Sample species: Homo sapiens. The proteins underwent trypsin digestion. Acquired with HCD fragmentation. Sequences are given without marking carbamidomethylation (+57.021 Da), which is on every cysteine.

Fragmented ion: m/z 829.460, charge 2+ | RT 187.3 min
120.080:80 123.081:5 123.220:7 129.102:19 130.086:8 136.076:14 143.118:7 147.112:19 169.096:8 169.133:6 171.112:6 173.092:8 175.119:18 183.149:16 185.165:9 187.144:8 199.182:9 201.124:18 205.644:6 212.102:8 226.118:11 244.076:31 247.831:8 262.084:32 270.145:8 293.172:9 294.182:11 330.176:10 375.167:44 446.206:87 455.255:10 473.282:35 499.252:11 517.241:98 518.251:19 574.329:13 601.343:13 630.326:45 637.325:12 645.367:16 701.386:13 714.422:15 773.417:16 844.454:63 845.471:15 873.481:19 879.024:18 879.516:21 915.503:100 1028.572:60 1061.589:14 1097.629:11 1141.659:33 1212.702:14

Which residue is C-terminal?
Arginine, written R.

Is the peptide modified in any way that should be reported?
Reportable modification: yes; carbamylation on the N-terminus.

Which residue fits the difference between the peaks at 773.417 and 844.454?
That is a gap of 71.037, so it matches alanine (A) (residue mass 71.037).

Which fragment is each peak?
* 175.119 = y1
* 473.282 = y4
* 574.329 = y5
* 645.367 = y6
* 773.417 = y7
* 844.454 = y8
* 915.503 = y9
* 1028.572 = y10
* 1141.659 = y11
* 1212.702 = y12
* 262.084 = b2
* 375.167 = b3
* 446.206 = b4
* 517.241 = b5
* 630.326 = b6
* 244.076 = b2-H2O
* 173.092 = int. AT

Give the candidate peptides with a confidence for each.
[+43.0058]-SMLAALIAAQATALNR, 90%

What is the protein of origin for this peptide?
Ribonucleoprotein PTB-binding 1 (RAVER1, Q8IY67), residues 305 to 320.

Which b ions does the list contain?
b2, b3, b4, b5 and b6.

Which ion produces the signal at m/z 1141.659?
What appears at m/z 1141.659 is y11, namely the last 11 residues (LIAAQATALNR), charge 1+.

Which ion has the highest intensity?
For m/z 915.503, the assignment is y9: the last 9 residues (AAQATALNR), charge 1+.